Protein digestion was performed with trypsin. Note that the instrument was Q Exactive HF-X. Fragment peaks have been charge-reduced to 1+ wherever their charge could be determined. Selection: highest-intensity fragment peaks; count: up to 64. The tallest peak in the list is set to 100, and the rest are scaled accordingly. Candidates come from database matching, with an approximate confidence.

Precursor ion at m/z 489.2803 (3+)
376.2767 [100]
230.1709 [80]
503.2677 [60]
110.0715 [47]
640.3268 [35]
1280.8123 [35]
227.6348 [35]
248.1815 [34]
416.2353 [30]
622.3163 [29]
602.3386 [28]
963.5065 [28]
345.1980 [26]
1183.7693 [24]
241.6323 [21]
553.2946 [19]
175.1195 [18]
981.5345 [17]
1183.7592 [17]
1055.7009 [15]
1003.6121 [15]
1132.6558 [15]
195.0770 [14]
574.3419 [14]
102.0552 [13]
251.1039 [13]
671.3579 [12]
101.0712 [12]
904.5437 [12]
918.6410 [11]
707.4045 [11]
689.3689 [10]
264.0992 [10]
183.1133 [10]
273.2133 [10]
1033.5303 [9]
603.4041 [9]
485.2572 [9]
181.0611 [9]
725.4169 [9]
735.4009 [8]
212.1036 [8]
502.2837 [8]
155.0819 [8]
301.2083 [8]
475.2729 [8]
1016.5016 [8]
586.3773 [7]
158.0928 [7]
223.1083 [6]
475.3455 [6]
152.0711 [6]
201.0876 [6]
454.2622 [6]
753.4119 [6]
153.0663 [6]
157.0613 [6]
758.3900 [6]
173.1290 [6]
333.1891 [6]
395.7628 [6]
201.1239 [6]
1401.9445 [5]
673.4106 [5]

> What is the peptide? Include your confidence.
[TMT6plex]-ADSVSSSNIK[TMT6plex], very strong, 99%

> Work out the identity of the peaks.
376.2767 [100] y1
230.1709 [80] cleaved tag
503.2677 [60] b3
110.0715 [47] ?
640.3268 [35] ?
1280.8123 [35] ?
227.6348 [35] ?
248.1815 [34] ?
416.2353 [30] b2
622.3163 [29] ?
602.3386 [28] b4
963.5065 [28] ?
345.1980 [26] ?
1183.7693 [24] ?
241.6323 [21] ?
553.2946 [19] ?
175.1195 [18] ?
981.5345 [17] ?
1183.7592 [17] ?
1055.7009 [15] ?
1003.6121 [15] ?
1132.6558 [15] ?
195.0770 [14] ?
574.3419 [14] a4
102.0552 [13] ?
251.1039 [13] ?
671.3579 [12] b5-H2O
101.0712 [12] ?
904.5437 [12] ?
918.6410 [11] ?
707.4045 [11] ?
689.3689 [10] b5
264.0992 [10] ?
183.1133 [10] ?
273.2133 [10] a1
1033.5303 [9] ?
603.4041 [9] y3
485.2572 [9] b3-H2O
181.0611 [9] ?
725.4169 [9] ?
735.4009 [8] ?
212.1036 [8] ?
502.2837 [8] ?
155.0819 [8] ?
301.2083 [8] b1
475.2729 [8] a3
1016.5016 [8] ?
586.3773 [7] y3-NH3
158.0928 [7] ?
223.1083 [6] ?
475.3455 [6] ?
152.0711 [6] ?
201.0876 [6] ?
454.2622 [6] ?
753.4119 [6] ?
153.0663 [6] ?
157.0613 [6] ?
758.3900 [6] b6-H2O
173.1290 [6] ?
333.1891 [6] ?
395.7628 [6] ?
201.1239 [6] ?
1401.9445 [5] ?
673.4106 [5] y4-NH3

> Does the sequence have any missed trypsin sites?
Zero.

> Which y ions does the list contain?
y1 and y3.